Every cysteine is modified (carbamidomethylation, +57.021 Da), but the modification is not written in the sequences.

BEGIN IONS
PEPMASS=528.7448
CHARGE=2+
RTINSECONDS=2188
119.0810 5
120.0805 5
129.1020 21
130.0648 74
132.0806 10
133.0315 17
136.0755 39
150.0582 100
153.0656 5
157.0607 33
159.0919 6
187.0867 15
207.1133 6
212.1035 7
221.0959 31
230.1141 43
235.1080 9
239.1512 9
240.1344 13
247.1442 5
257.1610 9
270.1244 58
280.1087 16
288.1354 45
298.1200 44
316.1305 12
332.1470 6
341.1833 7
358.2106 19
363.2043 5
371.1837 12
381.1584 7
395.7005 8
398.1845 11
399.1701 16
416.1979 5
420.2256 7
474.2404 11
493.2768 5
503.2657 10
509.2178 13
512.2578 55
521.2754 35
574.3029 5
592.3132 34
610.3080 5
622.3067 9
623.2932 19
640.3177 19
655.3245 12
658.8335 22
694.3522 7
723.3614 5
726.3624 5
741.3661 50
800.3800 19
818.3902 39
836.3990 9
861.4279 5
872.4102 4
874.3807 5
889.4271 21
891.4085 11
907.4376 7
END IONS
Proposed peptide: EWTQKYAM
How sure: 0.99
Calculated mass: 1055.4746 Da | Matched intensity: 59% | Backbone bonds with an ion: 5 of 7 | Precursor neutral mass: 1055.475 Da | Residues the ladder does not order: E1-W2, K5-Y6
Fragment matches: 136.0755 = imm Y; 150.0582 = y1; 159.0919 = imm W; 207.1133 = internal YA-CO; 212.1035 = internal TQ-H2O; 221.0959 = y2; 230.1141 = internal TQ; 235.1080 = internal YA; 257.1610 = internal QK; 288.1354 = a2; 298.1200 = b2-H2O; 316.1305 = b2; 358.2106 = internal TQK; 363.2043 = internal KYA; 371.1837 = y6 2+; 398.1845 = internal WTQ-H2O; 399.1701 = b3-H2O; 416.1979 = internal WTQ; 420.2256 = internal QKY; 512.2578 = y4; 521.2754 = internal TQKY; 623.2932 = y5-NH3; 640.3177 = y5; 655.3245 = b5-H2O; 723.3614 = y6-H2O; 741.3661 = y6; 818.3902 = b6-H2O; 836.3990 = b6; 889.4271 = b7-H2O; 907.4376 = b7

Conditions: Biological source: Homo sapiens. Experimental condition: strain: HAP1; material: cells; genotype: ADO knockout, transfected with JUNB-FLAG plasmid; health: chronic myelogenous leukemia derived cell line; treatment: non-targeting control siRNA; dose: 25 nM siRNA; medium: IMDM; extract: JUNB-FLAG immunoprecipitation (Flag-Trap), Arg-C digest. Fragmentation by HCD; spectra measured on Orbitrap Eclipse.